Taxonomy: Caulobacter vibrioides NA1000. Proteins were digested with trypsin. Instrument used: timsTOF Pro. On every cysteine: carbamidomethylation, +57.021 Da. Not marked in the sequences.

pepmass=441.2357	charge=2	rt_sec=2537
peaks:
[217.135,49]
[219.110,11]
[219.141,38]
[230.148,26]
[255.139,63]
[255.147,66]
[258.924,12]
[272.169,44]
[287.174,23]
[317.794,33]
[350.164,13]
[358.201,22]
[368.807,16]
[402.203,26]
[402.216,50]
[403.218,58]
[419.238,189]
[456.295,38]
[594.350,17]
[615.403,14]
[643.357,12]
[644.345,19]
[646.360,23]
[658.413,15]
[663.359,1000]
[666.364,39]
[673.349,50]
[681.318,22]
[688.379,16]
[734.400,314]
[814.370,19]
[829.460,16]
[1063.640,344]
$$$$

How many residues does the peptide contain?
Residues: 7.

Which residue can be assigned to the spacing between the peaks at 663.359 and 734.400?
Observed difference: 71.041. Matching residue: alanine (A). Residue mass: 71.037.

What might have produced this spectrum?
FAMIFPR (95%)

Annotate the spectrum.
272.169 (y2), 419.238 (y3), 663.359 (y5), 734.400 (y6), 219.110 (b2), 255.147 (y2-NH3), 402.216 (y3-NH3)

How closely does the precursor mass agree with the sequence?
The error is -6.9 ppm relative to the theoretical m/z of 441.2387.